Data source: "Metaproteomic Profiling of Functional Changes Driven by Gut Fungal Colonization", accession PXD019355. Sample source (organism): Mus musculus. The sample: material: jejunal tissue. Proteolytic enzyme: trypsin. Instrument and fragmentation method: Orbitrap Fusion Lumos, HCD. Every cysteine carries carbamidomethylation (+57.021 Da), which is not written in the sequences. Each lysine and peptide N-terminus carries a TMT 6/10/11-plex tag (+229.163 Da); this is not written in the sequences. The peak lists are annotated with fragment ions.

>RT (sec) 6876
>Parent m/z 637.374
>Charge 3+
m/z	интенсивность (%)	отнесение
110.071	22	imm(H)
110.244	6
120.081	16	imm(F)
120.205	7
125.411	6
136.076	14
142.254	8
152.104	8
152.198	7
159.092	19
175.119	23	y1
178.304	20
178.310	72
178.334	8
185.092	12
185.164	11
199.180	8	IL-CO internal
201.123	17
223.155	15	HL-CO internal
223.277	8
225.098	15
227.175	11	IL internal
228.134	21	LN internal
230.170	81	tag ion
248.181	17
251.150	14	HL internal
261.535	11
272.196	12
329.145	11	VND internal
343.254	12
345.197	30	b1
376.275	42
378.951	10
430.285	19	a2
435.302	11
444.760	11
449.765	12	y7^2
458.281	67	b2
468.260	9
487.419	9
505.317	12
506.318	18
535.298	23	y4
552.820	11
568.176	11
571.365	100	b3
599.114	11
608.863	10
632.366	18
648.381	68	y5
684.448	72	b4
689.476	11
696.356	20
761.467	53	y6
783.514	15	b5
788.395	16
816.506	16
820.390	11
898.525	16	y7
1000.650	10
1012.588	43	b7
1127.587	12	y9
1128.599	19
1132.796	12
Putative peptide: DILLVNDHLLNFVR, firm
Theoretical neutral mass: 1909.0988 Da
Explained intensity: 56%
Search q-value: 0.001
Source protein: Sister chromatid cohesion protein PDS5 homolog B (Pds5b, Q4VA53)
Protein's organism: Mus musculus
Observed mass: 1909.100 Da
Stretches of unproven order: N6-D7, N11-V13